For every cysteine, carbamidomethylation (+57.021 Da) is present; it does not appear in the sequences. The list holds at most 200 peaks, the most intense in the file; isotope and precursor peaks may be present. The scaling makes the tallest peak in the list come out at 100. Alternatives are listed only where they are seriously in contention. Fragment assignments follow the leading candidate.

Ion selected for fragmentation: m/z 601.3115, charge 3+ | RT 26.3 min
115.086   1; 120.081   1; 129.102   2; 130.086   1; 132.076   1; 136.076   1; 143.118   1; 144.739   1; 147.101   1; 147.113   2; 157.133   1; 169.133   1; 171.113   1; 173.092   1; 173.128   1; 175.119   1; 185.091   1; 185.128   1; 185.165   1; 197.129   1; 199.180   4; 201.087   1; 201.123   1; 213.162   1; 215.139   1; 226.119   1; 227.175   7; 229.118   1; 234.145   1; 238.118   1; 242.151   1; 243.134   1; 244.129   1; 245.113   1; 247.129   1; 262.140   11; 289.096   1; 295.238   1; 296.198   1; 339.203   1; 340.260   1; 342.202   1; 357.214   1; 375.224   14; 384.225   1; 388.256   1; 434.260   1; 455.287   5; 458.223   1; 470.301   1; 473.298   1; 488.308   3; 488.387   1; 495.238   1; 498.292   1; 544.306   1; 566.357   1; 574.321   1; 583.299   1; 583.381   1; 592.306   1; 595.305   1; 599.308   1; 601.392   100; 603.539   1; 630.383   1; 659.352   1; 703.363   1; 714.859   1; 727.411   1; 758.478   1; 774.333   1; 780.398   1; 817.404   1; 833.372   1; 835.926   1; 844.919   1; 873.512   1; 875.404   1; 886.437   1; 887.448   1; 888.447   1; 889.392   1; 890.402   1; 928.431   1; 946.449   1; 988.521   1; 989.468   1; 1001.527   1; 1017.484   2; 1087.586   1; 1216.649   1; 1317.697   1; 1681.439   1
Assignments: 147.113: y1, 129.102: y1-18, 130.086: y1-17, 215.139: a2, 988.521: y9, 780.398: y14^2+, 844.919: y15^2+, 630.383: y6, 243.134: b2, 659.352: y12^2+, 1317.697: y12, 234.145: y2, 714.859: y13-17^2+, 434.260: y4, 595.305: precursor-18^3+, 758.478: y7, 1216.649: y11, 544.306: y10^2+
What it could be:
1. IENQTEVDDKPVTVSK 90%
Modified residues: none | Monoisotopic mass: 1800.9105 Da | Mass error: +1.2 ppm | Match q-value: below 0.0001 | Protein: methionine--tRNA ligase (KIW84_066352, A0A9D4WFJ1) | Position in protein: 572-587 | Taxon: Pisum sativum

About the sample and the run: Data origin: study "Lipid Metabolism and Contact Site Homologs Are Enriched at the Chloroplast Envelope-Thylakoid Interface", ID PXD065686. The origin of the sample is Lathyrus oleraceus. Sample conditions: material: chloroplast membrane fraction; extract: sucrose gradient membrane fraction, in-gel tryptic digest. The digesting enzyme was trypsin. Acquisition was done on Orbitrap Eclipse.